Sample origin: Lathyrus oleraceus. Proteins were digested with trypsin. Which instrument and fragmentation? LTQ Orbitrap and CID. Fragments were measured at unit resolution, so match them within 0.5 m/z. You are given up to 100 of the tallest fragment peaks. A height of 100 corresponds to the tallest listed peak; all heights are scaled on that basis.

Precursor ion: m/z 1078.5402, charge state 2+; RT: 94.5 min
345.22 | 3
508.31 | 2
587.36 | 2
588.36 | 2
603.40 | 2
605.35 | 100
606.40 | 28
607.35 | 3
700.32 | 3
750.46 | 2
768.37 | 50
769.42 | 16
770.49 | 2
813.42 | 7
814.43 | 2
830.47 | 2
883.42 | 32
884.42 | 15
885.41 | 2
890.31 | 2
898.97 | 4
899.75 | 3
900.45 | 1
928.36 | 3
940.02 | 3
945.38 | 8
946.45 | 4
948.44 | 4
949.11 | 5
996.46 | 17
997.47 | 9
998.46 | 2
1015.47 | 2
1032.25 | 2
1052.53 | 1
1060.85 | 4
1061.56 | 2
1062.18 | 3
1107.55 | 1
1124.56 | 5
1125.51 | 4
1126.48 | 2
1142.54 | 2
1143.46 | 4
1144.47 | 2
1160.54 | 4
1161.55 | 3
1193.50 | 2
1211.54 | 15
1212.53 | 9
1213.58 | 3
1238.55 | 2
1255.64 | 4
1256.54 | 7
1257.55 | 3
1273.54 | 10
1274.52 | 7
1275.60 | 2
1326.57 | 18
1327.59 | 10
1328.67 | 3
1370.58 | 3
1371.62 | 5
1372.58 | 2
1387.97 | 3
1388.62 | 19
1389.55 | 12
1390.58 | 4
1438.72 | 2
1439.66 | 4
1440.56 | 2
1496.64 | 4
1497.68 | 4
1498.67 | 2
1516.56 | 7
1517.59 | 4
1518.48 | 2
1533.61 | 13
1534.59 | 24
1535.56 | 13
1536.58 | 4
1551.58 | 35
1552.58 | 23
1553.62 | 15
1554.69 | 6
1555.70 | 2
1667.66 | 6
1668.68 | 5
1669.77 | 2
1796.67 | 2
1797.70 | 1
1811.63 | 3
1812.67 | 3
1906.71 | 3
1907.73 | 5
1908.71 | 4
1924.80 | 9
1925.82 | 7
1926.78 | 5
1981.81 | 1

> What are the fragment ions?
345.22 -> y3, 508.31 -> y4, 605.35 -> y5, 768.37 -> y6, 883.42 -> y7, 996.46 -> y8, 1124.56 -> y9, 1211.54 -> y10, 1326.57 -> y11, 1439.66 -> y12, 1496.64 -> y13, 1667.66 -> y15, 898.97 -> y16^2, 948.44 -> y17^2, 945.38 -> b9, 1160.54 -> b11, 1273.54 -> b12, 1388.62 -> b13, 1551.58 -> b14, 1924.80 -> b17, 1193.50 -> y10-H2O, 700.32 -> b7-NH3, 813.42 -> b8-NH3, 928.36 -> b9-NH3, 1015.47 -> b10-NH3, 1142.54 -> b11-H2O, 1143.46 -> b11-NH3, 1255.64 -> b12-H2O, 1256.54 -> b12-NH3, 1370.58 -> b13-H2O, 1371.62 -> b13-NH3, 1533.61 -> b14-H2O, 1534.59 -> b14-NH3, 769.42 -> y6+i, 814.43 -> b8-NH3+i, 884.42 -> y7+i, 946.45 -> b9+i, 997.47 -> y8+i, 1125.51 -> y9+i, 1144.47 -> b11-NH3+i, 1161.55 -> b11+i, 1212.53 -> y10+i, 1257.55 -> b12-NH3+i, 1274.52 -> b12+i, 1327.59 -> y11+i, 1372.58 -> b13-NH3+i, 1389.55 -> b13+i, 1440.56 -> y12+i, 1497.68 -> y13+i, 1535.56 -> b14-NH3+i, 1552.58 -> b14+i, 1668.68 -> y15+i, 1925.82 -> b17+i

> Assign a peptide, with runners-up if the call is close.
FIVENGGLDSQIDYPYLGR
Certainty: 0.99

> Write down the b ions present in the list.
b9, b11, b12, b13, b14 and b17.

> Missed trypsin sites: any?
None were missed.

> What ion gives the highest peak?
Ion y5 is the peak at m/z 605.35: the last 5 residues (PYLGR), charge 1+.

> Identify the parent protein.
Uncharacterized protein (KIW84_042585, A0A9D4XBA4, Pisum sativum), residues 195 to 213; it is shared, with other genes numbering 1.